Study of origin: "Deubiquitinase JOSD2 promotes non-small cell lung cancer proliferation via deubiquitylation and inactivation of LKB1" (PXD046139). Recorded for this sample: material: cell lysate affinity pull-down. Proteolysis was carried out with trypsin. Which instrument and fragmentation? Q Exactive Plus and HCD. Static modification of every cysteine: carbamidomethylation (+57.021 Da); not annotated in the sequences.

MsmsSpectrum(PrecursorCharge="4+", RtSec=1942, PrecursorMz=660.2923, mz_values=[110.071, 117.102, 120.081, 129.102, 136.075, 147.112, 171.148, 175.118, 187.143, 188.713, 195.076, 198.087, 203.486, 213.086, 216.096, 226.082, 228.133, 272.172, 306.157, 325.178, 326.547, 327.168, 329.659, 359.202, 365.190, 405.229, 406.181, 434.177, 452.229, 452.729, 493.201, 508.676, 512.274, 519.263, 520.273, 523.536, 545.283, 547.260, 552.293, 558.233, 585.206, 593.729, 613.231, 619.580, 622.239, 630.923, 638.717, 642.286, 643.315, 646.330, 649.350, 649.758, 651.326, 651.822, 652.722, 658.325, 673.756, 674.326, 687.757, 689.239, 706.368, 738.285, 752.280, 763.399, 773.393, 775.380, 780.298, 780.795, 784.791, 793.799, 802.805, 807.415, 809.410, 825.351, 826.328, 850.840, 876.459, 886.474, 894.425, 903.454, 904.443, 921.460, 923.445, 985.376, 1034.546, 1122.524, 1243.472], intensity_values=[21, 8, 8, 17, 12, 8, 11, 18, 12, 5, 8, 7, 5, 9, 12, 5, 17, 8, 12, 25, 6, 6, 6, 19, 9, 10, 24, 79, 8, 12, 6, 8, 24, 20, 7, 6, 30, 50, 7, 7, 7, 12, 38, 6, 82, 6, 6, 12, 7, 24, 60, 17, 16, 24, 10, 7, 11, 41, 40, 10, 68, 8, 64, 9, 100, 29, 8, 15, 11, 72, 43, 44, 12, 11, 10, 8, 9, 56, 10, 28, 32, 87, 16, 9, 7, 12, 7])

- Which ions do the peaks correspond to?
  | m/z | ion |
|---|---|
| 175.118 | y1+ |
| 306.157 | y2+ |
| 405.229 | y3+ |
| 552.293 | y4+ |
| 649.350 | y5+ |
| 325.178 | y5++ |
| 706.368 | y6+ |
| 807.415 | y7+ |
| 921.460 | y8+ |
| 1034.546 | y9+ |
| 228.133 | b2+ |
| 365.190 | b3+ |
| 825.351 | b6+ |
| 985.376 | b7+ |
| 593.729 | b10++ |
| 1243.472 | b11+ |
| 622.239 | b11++ |
| 687.757 | b12++ |
| 752.280 | b13++ |
| 802.805 | b14++ |
| 903.454 | y8-H2O+ |
| 904.443 | y8-NH3+ |
| 452.229 | y8-H2O++ |
| 452.729 | y8-NH3++ |
| 585.206 | b10-NH3++ |
| 613.231 | b11-H2O++ |
| 793.799 | b14-H2O++ |
| 850.840 | b15-NH3++ |
| 198.087 | int NT-H2O |
| 216.096 | int NT |
| 110.071 | imm. H |
| 120.081 | imm. F |
| 136.075 | imm. Y |

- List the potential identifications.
  VQHCHYCGGSGMETINTGPFVMR (0.99)

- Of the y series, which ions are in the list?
  y1, y2, y3, y4, y5, y6, y7, y8 and y9.